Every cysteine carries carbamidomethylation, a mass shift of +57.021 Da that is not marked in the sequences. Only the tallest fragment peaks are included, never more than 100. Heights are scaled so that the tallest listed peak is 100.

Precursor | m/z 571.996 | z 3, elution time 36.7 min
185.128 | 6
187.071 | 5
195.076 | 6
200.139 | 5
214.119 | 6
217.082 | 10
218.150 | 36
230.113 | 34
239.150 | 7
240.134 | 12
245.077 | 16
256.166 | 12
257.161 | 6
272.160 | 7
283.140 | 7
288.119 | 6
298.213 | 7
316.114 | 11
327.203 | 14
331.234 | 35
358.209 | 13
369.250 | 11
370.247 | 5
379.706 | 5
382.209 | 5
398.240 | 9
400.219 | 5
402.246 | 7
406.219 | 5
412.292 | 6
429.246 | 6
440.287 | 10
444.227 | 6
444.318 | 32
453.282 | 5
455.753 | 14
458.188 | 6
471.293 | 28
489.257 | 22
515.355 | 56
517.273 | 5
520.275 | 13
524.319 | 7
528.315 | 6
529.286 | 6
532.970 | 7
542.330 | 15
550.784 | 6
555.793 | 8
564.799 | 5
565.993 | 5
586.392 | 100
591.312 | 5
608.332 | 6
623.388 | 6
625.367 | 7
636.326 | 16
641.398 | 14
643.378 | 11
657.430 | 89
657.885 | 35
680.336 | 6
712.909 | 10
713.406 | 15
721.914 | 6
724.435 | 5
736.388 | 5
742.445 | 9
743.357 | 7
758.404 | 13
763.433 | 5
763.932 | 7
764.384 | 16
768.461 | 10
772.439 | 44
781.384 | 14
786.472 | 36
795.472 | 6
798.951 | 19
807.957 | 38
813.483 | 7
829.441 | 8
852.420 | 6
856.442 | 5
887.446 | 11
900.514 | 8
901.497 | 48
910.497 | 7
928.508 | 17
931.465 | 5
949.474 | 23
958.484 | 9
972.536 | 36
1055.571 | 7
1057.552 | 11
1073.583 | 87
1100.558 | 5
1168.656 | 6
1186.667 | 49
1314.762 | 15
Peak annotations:
mz,ion
218.150,y2 +AK
331.234,y3 +L
444.318,y4 +L
515.355,y5 +A
586.392,y6 +A
657.430,y7 +A
786.472,y8 +E
901.497,y9 +D
972.536,y10 +A
1073.583,y11 +T
1186.667,y12 +I
1314.762,y13 +K
657.885,y13++
721.914,y14++ +Q
772.439,y15++ +T
807.957,y16++ +A
272.160,b3 +VAT
400.219,b4 +Q
528.315,b5 +K
641.398,b6 +I
742.445,b7 +T
813.483,b8 +A
928.508,b9 +D
1057.552,b10 +E
564.799,b11++ +A
200.139,y2-H2O
768.461,y8-H2O
1055.571,y11-H2O
1168.656,y12-H2O
712.909,y14-H2O++
713.406,y14-NH3++
763.433,y15-H2O++
763.932,y15-NH3++
798.951,y16-H2O++
382.209,b4-H2O
623.388,b6-H2O
724.435,b7-H2O
795.472,b8-H2O
398.240,b8-H2O++
910.497,b9-H2O
455.753,b9-H2O++
520.275,b10-H2O++
555.793,b11-H2O++
591.312,b12-H2O++
900.514,a9
565.993,parent-H2O+++
185.128,int(AL)
187.071,int(AD)
214.119,int(AAA)
217.082,int(DE-CO)
230.113,int(TQ)
245.077,int(DE)
256.166,int(AAL)
257.161,int(QK)
288.119,int(TAD)
298.213,int(ALL)
316.114,int(ADE)
327.203,int(AAAL)
358.209,int(TQK)
369.250,int(AALL)
370.247,int(QKI)
429.246,int(ATQK)
471.293,int(TQKI)
Ranking: {"VATQKITADEAAALLAK": "almost certain"}
Share of listed intensity explained: 79%
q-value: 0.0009
Measured neutral mass: 1712.966 Da

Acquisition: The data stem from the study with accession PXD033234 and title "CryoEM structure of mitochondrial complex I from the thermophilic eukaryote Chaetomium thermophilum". Derived from Thermochaetoides thermophila. Experimental condition: material: purified mitochondrial complex I. Enzyme used for proteolysis: trypsin. Fragmentation: HCD; instrument: Orbitrap Fusion Lumos.